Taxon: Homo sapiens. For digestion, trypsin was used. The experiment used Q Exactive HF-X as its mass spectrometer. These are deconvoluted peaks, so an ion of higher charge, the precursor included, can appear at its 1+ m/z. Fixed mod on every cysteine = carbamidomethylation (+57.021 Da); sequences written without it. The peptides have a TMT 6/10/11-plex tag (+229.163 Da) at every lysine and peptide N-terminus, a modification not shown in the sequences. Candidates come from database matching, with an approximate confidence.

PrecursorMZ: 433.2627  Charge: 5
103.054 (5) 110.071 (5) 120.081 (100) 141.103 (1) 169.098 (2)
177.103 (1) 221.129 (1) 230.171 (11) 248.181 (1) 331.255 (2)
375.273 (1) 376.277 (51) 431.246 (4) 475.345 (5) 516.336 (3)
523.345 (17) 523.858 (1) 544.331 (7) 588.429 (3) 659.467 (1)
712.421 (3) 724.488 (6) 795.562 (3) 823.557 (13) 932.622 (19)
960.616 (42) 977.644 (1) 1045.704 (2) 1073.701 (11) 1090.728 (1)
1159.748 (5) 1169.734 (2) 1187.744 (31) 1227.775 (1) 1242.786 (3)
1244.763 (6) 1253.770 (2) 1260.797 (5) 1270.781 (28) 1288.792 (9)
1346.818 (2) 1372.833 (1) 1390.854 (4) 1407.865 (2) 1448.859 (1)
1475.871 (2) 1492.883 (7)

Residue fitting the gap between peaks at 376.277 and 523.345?
Gap of 147.068 observed, consistent with residue mass 147.068 for phenylalanine (F).

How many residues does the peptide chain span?
12 residues long.

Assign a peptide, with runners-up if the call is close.
HKVHLNTFGFFK
ID confidence: 99%

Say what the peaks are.
H immonium	110.071
F immonium	120.081
whole tag	230.171
y1	376.277
y2	523.345
b2	724.488
a3	795.562
b3	823.557
a4	932.622
b4	960.616
a5	1045.704
b5	1073.701
a6	1159.748
b6-H2O	1169.734
b6	1187.744
a7	1260.797
b7-H2O	1270.781
b7	1288.792
b9	1492.883

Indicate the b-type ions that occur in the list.
b2, b3, b4, b5, b6, b7 and b9.